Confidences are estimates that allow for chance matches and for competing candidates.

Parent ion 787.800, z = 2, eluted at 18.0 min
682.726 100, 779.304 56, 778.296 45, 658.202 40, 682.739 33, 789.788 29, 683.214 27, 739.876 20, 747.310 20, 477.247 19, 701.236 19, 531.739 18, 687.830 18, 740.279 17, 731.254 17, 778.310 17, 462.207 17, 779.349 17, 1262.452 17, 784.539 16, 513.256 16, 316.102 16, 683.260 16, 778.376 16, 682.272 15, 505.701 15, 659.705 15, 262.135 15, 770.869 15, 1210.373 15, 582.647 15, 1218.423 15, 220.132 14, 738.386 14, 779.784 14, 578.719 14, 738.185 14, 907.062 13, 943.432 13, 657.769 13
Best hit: PIHEC[Carbamidomethyl]C[Carbamidomethyl]Y[Phospho]C[Carbamidomethyl]DIK
Posterior probability: 0.35
Observed mass: 1573.585 Da
Matched peaks: {"y(5)": 778.30, "y(9)²⁺": 682.73, "b(4)": 477.25, "b(9)²⁺": 658.20, "y(8)-NH3": 1210.37, "b(6)-H2O": 779.30}

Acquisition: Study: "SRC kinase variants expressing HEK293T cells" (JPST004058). Source organism: Homo sapiens. The sample: strain: HEK293T; material: cell lysate; extract: TiO2 phosphopeptide enrichment. Proteolytic enzyme: trypsin.